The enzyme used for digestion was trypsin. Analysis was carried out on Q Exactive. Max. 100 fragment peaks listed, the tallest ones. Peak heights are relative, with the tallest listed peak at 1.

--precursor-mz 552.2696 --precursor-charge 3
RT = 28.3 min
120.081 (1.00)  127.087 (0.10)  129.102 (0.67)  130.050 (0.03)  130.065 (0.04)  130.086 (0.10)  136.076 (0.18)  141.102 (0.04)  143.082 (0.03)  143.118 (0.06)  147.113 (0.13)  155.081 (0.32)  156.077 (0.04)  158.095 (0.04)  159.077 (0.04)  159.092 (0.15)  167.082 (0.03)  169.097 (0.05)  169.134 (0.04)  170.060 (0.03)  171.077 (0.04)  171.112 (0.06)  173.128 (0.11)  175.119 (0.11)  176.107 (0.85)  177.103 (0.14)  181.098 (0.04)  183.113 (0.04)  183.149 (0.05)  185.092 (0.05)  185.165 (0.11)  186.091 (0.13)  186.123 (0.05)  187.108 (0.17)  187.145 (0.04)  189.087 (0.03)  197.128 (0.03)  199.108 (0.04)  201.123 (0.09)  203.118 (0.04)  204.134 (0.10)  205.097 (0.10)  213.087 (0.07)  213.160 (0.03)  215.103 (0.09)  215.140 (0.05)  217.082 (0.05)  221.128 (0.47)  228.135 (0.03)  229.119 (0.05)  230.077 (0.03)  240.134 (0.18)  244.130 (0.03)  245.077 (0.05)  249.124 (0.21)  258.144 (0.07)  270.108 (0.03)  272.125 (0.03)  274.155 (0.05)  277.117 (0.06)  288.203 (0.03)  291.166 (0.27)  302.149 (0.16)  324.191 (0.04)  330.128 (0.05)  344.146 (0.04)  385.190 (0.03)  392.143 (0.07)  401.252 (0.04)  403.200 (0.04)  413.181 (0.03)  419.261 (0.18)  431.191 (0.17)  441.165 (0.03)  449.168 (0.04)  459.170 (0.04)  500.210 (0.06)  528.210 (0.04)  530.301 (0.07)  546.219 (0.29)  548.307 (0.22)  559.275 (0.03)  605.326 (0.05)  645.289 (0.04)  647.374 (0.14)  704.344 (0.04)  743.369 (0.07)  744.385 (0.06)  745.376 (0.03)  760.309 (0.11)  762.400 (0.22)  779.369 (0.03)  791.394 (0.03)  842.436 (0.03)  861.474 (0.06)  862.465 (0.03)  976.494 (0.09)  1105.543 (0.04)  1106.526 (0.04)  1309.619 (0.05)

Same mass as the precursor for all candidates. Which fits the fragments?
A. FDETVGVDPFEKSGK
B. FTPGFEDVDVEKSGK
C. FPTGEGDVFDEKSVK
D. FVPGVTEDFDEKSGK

It is B, FTPGFEDVDVEKSGK. Counting the matched b and y ions gives 6 for A, 14 for B, 3 for C and 5 for D.

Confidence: 99%
Fragment assignments:
147.113  y1
204.134  y2
291.166  y3
419.261  y4
548.307  y5
647.374  y6
324.191  y6++
762.400  y7
861.474  y8
976.494  y9
1105.543  y10
1309.619  y12
249.124  b2
403.200  b4
129.102  y1-H2O
130.086  y1-NH3
186.123  y2-H2O
187.108  y2-NH3
401.252  y4-H2O
530.301  y5-H2O
744.385  y7-H2O
745.376  y7-NH3
385.190  b4-H2O
221.128  a2
302.149  int(PGF)
330.128  int(DVD)
344.146  int(EDV)
392.143  int(FED)
431.191  int(PGFE)
449.168  int(GFED)
459.170  int(EDVD)
546.219  int(PGFED)
645.289  int(PGFEDV)
120.081  Imm-F